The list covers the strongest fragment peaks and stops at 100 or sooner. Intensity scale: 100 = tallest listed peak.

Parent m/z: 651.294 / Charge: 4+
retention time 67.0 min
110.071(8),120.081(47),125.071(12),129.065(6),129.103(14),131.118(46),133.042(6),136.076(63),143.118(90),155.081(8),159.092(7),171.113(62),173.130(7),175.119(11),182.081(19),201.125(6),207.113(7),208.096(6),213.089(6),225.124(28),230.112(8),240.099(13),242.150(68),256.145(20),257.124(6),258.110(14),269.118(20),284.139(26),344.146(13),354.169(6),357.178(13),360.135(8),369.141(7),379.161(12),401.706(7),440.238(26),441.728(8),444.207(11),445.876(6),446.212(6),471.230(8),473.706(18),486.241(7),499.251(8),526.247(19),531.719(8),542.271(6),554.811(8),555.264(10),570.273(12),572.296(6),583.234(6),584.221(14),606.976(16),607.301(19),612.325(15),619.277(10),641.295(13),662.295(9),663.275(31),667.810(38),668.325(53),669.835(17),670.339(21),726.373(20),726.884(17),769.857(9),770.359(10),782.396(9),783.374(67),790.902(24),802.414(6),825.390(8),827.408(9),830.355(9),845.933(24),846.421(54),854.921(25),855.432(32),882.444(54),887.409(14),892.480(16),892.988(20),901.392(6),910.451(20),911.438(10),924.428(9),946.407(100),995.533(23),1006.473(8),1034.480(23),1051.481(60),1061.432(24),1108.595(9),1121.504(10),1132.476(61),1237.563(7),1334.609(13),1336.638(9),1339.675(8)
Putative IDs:
1. AGC[+57.0215]APLMEAYGFPWPEMLHC[+57.0215]HK | high, 99%
Modified residues: carbamidomethylation on C3 and carbamidomethylation on C20 | Calculated mass: 2601.1425 Da | Intensity explained: 19% | Cleavages seen: 11 of 21 | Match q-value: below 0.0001 | From protein: Secreted frizzled-related protein 5 (SFRP5, Q5T4F7) | Position in protein: 133-154 | Observed mass: 2601.147 Da | Order not fixed by the main ion series: A1-G2, C3-A4, P5-L6, M7-E8, G11-F12, P15-E16, M17-H19, C20-K22
Ions assigned:
ion	m/z
immonium Y	136.076
y8	1051.481
immonium F	120.081
y10(2+)	667.810
y8(2+)	526.247
y1-18	129.103
y10	1334.609
b6	570.273
y3	444.207
y12(2+) iso1	770.359
y9(2+)	619.277
b8	830.355
y12(2+)	769.857
immonium H	110.071
y6	825.390
b4	360.135
y9	1237.563
immonium W	159.092
immonium C(cam)	133.042
b9	901.392
b2	129.065

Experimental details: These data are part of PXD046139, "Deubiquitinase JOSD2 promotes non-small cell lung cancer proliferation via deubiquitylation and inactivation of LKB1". The sample was sourced from Homo sapiens. Recorded for this sample: material: cell lysate affinity pull-down. For digestion, trypsin was used. Run on Q Exactive Plus, fragmented with HCD.